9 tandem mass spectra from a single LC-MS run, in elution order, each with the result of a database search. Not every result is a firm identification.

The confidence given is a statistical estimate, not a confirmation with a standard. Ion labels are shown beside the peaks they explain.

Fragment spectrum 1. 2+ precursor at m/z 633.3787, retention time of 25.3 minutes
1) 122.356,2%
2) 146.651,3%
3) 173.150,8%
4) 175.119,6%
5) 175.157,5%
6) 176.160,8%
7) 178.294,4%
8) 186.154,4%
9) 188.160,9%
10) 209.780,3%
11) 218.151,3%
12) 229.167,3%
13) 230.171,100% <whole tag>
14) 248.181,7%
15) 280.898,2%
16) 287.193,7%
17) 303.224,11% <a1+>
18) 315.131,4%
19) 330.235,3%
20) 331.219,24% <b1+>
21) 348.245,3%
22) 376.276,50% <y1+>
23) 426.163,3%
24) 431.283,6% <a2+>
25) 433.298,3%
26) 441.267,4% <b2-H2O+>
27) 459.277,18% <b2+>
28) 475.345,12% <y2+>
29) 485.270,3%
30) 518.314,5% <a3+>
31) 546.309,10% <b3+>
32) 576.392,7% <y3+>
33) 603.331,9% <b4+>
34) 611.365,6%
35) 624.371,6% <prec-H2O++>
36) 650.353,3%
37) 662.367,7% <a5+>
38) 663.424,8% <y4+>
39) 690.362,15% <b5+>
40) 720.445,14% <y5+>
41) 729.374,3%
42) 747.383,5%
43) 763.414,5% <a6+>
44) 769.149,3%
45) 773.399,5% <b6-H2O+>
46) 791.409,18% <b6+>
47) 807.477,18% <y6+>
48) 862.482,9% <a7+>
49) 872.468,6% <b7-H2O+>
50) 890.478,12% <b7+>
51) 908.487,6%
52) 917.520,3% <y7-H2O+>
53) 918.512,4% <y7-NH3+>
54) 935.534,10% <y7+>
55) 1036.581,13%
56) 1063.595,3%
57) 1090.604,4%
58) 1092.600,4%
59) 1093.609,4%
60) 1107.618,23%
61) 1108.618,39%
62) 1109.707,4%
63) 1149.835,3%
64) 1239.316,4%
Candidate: (tmt)-TQSGSTVK(tmt)
Match confidence: firm
Share of listed intensity explained: 65%; From protein: Protease 1 (P15636); Measured neutral mass: 1264.743 Da

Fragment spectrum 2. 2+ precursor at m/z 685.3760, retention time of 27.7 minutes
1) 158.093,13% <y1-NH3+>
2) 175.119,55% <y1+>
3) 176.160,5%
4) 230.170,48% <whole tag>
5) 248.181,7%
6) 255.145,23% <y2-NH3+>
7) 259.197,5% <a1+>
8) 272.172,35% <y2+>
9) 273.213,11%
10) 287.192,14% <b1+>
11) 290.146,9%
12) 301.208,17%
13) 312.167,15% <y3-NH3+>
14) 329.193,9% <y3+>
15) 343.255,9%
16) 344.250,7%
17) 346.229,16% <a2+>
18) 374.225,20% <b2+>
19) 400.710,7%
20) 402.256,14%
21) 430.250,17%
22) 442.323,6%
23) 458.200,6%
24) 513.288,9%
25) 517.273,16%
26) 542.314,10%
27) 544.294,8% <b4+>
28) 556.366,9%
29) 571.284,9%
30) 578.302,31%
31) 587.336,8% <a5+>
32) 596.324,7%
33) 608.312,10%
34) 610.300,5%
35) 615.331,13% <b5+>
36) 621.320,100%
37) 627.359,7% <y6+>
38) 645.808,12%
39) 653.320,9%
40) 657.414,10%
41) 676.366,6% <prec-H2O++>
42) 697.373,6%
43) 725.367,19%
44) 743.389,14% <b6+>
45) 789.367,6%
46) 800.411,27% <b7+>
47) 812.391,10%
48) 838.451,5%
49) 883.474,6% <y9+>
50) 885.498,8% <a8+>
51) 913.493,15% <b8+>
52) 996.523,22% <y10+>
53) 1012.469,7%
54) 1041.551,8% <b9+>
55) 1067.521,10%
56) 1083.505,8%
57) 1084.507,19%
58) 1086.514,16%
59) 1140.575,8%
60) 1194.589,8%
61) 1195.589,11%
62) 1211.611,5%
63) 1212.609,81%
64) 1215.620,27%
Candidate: (tmt)-GSP(ox)GAQGLQGPR
Match confidence: good
Share of listed intensity explained: 40%; From protein: Collagen alpha-1(II) chain (Col2a1, P28481); Measured neutral mass: 1368.737 Da

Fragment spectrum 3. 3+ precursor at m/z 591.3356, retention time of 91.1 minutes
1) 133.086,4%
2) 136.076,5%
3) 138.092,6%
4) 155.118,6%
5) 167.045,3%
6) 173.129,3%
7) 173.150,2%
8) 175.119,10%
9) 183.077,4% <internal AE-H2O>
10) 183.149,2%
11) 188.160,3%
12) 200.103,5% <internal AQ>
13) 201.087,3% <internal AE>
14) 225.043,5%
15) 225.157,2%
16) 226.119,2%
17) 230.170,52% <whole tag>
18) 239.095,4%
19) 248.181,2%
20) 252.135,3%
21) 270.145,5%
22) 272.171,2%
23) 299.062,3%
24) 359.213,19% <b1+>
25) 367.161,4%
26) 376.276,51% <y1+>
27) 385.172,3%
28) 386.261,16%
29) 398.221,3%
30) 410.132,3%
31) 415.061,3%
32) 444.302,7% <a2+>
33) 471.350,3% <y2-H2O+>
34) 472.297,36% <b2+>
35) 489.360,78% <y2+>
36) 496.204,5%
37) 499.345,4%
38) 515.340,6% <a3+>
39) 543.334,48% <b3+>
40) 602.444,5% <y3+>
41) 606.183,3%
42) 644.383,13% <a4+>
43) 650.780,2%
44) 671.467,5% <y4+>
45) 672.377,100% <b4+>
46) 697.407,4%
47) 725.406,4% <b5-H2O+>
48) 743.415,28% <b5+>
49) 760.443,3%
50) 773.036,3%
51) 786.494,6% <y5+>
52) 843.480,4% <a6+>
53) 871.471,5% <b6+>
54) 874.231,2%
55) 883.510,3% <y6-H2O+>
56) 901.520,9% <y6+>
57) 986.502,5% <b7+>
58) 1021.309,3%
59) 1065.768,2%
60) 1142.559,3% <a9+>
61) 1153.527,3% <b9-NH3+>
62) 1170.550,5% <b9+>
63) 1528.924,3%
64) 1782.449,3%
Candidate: (tmt)-ELAEAQDDS(-h2o)ILK(tmt)
Match confidence: fair
Not ruled out: (tmt)-ELAEAQDD(-h2o)SILK(tmt) - speculative
From protein: ATP synthase F(0) complex subunit e, mitochondrial (Atp5me, Q06185); Measured neutral mass: 1770.985 Da

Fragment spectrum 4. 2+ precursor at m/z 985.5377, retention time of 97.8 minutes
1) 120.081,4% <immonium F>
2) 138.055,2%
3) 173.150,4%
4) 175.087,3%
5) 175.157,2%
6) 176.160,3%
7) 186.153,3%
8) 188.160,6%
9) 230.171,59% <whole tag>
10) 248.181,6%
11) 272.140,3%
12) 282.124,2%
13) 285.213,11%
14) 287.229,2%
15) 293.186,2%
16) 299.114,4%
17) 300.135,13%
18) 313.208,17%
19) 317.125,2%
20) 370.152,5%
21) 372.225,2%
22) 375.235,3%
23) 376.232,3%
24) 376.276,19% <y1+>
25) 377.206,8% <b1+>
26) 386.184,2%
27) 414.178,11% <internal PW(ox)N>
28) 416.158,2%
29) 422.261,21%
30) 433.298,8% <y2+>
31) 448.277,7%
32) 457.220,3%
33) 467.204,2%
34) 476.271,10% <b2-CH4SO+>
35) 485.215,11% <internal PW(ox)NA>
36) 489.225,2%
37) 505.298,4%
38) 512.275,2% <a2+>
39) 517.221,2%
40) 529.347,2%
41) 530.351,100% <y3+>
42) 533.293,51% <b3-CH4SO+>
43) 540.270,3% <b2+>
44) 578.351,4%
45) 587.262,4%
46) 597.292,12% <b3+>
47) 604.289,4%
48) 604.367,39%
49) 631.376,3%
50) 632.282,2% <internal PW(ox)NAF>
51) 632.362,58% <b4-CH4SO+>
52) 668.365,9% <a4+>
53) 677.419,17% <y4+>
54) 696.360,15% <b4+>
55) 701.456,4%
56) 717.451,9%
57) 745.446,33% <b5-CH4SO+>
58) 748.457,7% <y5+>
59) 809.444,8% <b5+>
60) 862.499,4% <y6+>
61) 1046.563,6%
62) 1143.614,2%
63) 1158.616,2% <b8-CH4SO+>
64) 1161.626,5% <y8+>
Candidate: (tmt)-M(ox)YGVLPW(ox)NAFPGK(tmt)
Match confidence: tentative
Not ruled out: (tmt)-M(ox)YGVLP(ox)WNAFPGK(tmt) - speculative
Measured neutral mass: 1969.061 Da

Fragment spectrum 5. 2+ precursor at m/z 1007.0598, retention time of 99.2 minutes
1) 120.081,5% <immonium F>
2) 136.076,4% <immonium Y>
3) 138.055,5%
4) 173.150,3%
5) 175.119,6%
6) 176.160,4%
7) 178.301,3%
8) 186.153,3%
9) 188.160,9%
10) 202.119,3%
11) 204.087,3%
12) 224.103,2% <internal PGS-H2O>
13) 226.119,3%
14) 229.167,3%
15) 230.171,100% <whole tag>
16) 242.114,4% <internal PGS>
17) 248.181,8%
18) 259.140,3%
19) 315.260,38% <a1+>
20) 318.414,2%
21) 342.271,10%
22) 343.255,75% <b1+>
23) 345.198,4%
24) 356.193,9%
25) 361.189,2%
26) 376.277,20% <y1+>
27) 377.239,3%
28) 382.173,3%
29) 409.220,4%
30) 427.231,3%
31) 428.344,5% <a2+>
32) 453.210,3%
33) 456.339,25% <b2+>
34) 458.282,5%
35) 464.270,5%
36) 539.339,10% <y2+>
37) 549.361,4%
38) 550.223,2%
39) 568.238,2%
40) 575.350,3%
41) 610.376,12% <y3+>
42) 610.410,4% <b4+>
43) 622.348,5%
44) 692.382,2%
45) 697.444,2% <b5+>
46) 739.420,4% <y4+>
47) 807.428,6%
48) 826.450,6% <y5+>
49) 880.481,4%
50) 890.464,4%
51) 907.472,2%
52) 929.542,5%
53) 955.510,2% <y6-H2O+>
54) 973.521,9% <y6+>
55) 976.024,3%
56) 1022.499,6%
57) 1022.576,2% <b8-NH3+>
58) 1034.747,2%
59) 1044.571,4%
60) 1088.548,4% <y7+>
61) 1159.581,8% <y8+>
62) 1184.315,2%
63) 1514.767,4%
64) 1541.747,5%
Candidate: (tmt)-IIPGSRADFSEAYK(tmt) with an M+1 precursor
Match confidence: good
Share of listed intensity explained: 67%; From protein: 2',3'-cyclic-nucleotide 3'-phosphodiesterase (Cnp, P16330); Measured neutral mass: 2012.105 Da (M+1 peak)

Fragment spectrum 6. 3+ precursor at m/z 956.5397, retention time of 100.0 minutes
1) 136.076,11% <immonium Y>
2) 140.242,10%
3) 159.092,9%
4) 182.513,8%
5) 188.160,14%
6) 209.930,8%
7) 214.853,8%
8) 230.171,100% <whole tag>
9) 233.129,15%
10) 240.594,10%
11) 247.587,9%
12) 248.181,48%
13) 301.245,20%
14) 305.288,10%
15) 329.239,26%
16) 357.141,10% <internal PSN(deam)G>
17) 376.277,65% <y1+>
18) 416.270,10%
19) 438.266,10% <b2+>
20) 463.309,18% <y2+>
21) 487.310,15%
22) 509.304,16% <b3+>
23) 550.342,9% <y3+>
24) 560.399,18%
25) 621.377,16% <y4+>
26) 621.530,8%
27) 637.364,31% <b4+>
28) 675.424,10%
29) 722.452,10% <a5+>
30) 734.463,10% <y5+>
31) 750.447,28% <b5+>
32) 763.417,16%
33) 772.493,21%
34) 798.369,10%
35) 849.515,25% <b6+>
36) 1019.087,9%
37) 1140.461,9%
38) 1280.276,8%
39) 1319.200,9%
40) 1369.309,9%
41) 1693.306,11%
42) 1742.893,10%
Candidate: (tmt)-HAAQLVPSN(deam)GQPYNQLAILASSK(tmt) with an M+1 precursor
Match confidence: tentative
Not ruled out: (tmt)-HAAQLVPSNGQPYNQLAILASSK(tmt) with an M+2 precursor - speculative; (tmt)-HAAQLVPSNGQPYN(deam)QLAILASSK(tmt) with an M+1 precursor - speculative
From protein: Nonsense-mediated mRNA decay factor SMG7 (Smg7, Q5RJH6); Measured neutral mass: 2866.597 Da (M+1 peak)

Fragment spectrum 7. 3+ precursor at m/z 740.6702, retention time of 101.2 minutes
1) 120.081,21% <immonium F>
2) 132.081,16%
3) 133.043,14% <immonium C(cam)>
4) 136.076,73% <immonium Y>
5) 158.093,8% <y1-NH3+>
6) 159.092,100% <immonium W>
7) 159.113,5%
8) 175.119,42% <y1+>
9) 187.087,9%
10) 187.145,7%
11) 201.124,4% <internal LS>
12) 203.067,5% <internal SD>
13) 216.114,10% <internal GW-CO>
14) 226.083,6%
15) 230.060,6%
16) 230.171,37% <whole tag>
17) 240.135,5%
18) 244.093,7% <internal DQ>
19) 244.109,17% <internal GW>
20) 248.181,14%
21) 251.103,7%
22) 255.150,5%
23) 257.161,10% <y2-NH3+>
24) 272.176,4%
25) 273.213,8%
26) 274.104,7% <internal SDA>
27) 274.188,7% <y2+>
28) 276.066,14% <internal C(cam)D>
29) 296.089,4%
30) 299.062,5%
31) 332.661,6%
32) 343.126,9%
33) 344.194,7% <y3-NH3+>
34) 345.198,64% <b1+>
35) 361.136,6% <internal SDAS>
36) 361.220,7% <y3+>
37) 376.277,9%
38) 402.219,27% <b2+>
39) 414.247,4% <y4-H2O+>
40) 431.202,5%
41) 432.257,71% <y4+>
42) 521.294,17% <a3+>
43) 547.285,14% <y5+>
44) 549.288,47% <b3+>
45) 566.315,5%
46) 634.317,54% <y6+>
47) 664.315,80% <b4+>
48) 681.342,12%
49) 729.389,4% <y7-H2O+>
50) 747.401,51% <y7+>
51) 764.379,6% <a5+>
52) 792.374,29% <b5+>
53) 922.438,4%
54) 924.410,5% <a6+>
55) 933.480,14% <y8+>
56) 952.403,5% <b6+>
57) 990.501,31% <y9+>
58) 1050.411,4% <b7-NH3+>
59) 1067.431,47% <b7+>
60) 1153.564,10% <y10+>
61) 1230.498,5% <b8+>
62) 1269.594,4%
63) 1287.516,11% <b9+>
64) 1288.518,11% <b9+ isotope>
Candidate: (tmt)-N(deam)GFDQC(cam)DYGWLSDASVR
Match confidence: firm
Share of listed intensity explained: 87%; From protein: Versican core protein (Vcan, Q62059); Measured neutral mass: 2218.989 Da

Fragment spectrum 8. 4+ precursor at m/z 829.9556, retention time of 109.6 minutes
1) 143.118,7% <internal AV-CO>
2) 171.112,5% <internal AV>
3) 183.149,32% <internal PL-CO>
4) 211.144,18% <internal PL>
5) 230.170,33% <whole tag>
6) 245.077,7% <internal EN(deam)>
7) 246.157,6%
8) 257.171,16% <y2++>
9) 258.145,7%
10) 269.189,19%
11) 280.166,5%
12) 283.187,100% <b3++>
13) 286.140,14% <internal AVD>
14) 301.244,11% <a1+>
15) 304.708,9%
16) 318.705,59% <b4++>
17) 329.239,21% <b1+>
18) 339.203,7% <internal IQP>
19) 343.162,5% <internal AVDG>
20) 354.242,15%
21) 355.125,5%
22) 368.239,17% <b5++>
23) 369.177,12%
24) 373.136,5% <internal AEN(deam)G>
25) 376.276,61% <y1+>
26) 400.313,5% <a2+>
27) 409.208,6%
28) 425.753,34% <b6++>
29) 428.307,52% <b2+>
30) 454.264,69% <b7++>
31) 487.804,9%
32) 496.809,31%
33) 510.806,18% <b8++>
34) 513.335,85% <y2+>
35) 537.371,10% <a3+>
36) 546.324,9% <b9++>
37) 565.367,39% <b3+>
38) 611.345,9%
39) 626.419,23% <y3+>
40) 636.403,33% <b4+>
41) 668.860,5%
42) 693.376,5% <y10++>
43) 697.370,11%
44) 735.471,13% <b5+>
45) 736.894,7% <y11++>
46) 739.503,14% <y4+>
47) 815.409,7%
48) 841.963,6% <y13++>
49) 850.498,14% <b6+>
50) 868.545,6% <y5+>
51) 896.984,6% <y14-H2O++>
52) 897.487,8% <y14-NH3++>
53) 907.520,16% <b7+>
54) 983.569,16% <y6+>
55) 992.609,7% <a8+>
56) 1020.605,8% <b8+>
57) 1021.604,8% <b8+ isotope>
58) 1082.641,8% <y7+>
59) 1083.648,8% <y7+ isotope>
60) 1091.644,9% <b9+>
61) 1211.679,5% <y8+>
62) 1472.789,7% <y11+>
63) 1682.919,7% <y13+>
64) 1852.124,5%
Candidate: (tmt)-VVHAVDGIAEN(deam)GIQPLSSSEVDELIHK(tmt) with an M+1 precursor
Match confidence: good
Share of listed intensity explained: 86%; From protein: Paralemmin-1 (Palm, Q9Z0P4); Measured neutral mass: 3315.793 Da (M+1 peak)

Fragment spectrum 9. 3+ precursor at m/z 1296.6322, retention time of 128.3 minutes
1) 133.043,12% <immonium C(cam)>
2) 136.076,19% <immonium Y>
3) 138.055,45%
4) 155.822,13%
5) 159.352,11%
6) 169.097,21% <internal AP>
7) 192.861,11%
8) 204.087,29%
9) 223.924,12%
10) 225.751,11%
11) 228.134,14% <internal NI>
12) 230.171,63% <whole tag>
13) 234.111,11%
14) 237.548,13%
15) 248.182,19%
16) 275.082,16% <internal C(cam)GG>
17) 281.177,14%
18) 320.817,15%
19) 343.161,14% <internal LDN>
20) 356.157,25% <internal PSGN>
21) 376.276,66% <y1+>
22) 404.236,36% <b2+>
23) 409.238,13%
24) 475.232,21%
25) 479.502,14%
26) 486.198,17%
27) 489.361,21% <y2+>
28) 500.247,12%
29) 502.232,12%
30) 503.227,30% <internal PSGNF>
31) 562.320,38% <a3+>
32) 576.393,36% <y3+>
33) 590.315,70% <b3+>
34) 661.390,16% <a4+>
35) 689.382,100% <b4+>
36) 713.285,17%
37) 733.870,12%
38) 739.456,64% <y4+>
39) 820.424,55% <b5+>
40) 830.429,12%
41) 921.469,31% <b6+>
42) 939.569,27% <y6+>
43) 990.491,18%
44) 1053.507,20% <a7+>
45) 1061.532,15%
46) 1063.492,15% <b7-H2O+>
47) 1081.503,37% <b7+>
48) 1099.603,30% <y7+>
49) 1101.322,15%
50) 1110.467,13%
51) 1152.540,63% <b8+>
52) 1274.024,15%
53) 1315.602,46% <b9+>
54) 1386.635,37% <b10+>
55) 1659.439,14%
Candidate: (tmt)-SSWVMTC(cam)AYAPSGNFVAC(cam)GGLDNIC(cam)SIYSLK(tmt) with an M+1 precursor
Match confidence: good
Share of listed intensity explained: 71%; From protein: Guanine nucleotide-binding protein G(I)/G(S)/G(T) subunit beta-2 (Gnb2, P62880); Measured neutral mass: 3886.875 Da (M+1 peak)

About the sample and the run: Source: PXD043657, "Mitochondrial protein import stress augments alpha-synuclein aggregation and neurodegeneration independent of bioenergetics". This sample is of Mus musculus origin. The sample: material: spinal cord, Triton X-100 insoluble fraction; extract: 0.5% Triton X-100 insoluble fraction. The proteins were cleaved with trypsin. Which instrument? Orbitrap Fusion Lumos.